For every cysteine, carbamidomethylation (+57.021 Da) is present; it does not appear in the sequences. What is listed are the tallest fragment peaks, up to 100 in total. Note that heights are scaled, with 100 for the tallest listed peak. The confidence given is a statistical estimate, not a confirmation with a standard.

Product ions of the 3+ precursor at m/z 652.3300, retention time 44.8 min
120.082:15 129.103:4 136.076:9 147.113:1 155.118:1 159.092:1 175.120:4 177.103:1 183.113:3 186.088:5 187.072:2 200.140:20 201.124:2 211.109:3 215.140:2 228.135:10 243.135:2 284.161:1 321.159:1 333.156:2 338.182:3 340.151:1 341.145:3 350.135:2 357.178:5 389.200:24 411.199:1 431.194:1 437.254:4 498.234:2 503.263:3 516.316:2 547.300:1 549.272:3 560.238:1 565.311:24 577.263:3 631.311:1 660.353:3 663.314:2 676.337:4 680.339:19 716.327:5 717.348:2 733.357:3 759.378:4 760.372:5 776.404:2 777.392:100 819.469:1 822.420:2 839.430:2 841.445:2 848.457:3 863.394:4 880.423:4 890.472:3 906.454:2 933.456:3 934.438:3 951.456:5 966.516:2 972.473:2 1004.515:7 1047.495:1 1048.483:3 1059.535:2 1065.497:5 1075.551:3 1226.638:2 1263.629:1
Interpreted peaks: [(175.120, "y_1 +R"), (338.182, "y_2 +Y"), (437.254, "y_3 +V"), (565.311, "y_4 +Q"), (680.339, "y_5 +N[Deamidated]"), (777.392, "y_6 +P"), (389.200, "y_6++"), (890.472, "y_7 +L"), (1004.515, "y_8 +N"), (1075.551, "y_9 +A"), (228.135, "b_2 +NL"), (357.178, "b_3 +E"), (577.263, "b_5 +GY"), (676.337, "b_6 +V"), (733.357, "b_7 +G"), (880.423, "b_8 +F"), (951.456, "b_9 +A"), (1065.497, "b_10 +N"), (321.159, "y_2-NH3"), (547.300, "y_4-H2O"), (663.314, "y_5-NH3"), (760.372, "y_6-NH3"), (211.109, "b_2-NH3"), (340.151, "b_3-NH3"), (560.238, "b_5-NH3"), (716.327, "b_7-NH3"), (863.394, "b_8-NH3"), (933.456, "b_9-H2O"), (934.438, "b_9-NH3"), (1047.495, "b_10-H2O"), (1048.483, "b_10-NH3"), (200.140, "a_2"), (549.272, "a_5"), (186.088, "int. AN"), (187.072, "int. EG"), (215.140, "int. LE-CO"), (243.135, "int. LE"), (333.156, "int. FAN"), (341.145, "int. PN[Deamidated]Q"), (350.135, "int. EGY"), (120.082, "imm F"), (136.076, "imm Y")]
Potential peptides:
#1 NLEGYVGFANLPN[Deamidated]QVYR - 98%
Modifications: deamidation on N13
Precursor mass error: +5.0 ppm
Matched intensity: 85%
Bond coverage: 14 of 16
Organism: Homo sapiens
Measured neutral mass: 1953.968 Da

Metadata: Sample origin: Homo sapiens. Digested with trypsin. The method of fragmentation was HCD.